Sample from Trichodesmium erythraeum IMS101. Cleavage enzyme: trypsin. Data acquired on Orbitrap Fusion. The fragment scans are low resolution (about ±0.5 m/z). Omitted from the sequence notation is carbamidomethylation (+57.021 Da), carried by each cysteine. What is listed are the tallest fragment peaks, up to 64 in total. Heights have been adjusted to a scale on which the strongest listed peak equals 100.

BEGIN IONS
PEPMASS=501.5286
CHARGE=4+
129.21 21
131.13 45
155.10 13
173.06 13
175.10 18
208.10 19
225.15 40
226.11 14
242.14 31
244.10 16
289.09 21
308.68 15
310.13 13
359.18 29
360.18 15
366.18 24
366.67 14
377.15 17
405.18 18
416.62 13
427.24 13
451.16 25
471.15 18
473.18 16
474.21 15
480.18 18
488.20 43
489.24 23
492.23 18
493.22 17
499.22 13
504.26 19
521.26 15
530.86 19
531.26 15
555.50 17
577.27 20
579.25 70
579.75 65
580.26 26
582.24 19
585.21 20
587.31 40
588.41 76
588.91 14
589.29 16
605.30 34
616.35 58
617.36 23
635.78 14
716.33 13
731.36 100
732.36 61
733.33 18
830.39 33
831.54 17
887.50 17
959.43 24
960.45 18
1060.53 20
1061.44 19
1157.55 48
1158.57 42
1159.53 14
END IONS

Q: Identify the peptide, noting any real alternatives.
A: LQPGLHSIPTEVDKEIAR (0.99)

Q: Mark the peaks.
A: y1 175.10 | y3 359.18 | y4 488.20 | y5 616.35 | y5^2+ 308.68 | y6 731.36 | y6^2+ 366.18 | y7 830.39 | y8 959.43 | y8^2+ 480.18 | y9 1060.53 | y9^2+ 530.86 | y10 1157.55 | y10^2+ 579.25 | y11^2+ 635.78 | y13^3+ 499.22 | b2 242.14 | b11^2+ 587.31 | y4-NH3 471.15 | b5-NH3 492.23 | b7-NH3 716.33 | y5 isotope 617.36 | y6 isotope 732.36 | y7 isotope 831.54 | y8 isotope 960.45 | y10 isotope 1158.57

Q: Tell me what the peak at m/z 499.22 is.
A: m/z: 499.22 | Ion: y13^3+ | Description: the last 13 residues (HSIPTEVDKEIAR), charge 3+

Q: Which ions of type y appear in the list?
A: y1, y3, y4, y5, y6, y7, y8, y9, y10, y11 and y13.

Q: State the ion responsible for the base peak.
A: The peak at m/z 731.36 comes from y6, that is, the last 6 residues (DKEIAR), charge 1+.